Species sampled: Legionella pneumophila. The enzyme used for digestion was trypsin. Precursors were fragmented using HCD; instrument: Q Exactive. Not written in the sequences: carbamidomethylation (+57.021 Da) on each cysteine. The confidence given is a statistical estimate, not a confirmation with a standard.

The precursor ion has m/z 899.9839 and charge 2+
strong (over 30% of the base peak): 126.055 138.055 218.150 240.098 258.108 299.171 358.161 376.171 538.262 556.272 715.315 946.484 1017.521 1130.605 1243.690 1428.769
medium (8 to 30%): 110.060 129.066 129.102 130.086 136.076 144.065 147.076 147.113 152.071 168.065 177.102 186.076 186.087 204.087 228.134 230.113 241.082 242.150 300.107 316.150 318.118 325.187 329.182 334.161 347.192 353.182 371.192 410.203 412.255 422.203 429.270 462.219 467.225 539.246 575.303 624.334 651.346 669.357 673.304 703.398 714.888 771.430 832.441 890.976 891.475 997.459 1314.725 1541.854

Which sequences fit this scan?
EQINALIANEKLDEAK (prob. 99%)

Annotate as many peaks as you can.
258.108 → b(2)+
1017.521 → y(9)+
538.262 → b(5)-H2O+
1130.605 → y(10)+
358.161 → int LDE
240.098 → b(2)-H2O+
1243.690 → y(11)+
556.272 → b(5)+
1428.769 → y(13)+
299.171 → int INA
218.150 → y(2)+
946.484 → y(8)+
1314.725 → y(12)+
228.134 → int IN
669.357 → b(6)+
891.475 → prec-NH3++
353.182 → b(3)-H2O+
371.192 → b(3)+
147.113 → y(1)+
703.398 → y(6)+
467.225 → b(4)-H2O+
771.430 → y(14)++
129.102 → y(1)-H2O+
462.219 → y(4)+
412.255 → int INAL
575.303 → y(5)+
890.976 → prec-H2O++
832.441 → y(7)+
651.346 → b(6)-H2O+
347.192 → y(3)+
539.246 → b(5)-NH3+
329.182 → y(3)-H2O+
241.082 → b(2)-NH3+
1541.854 → y(14)+
714.888 → y(13)++
230.113 → a(2)+
130.086 → y(1)-NH3+
242.150 → int QI
186.087 → int NA

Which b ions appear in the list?
b2, b3, b5 and b6.

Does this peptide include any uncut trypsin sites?
1, after K11.

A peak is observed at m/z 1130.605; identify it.
The identity of the m/z 1130.605 peak is y(10)+: the last 10 residues (IANEKLDEAK), charge 1+.

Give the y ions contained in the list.
y1, y2, y3, y4, y5, y6, y7, y8, y9, y10, y11, y12, y13 and y14.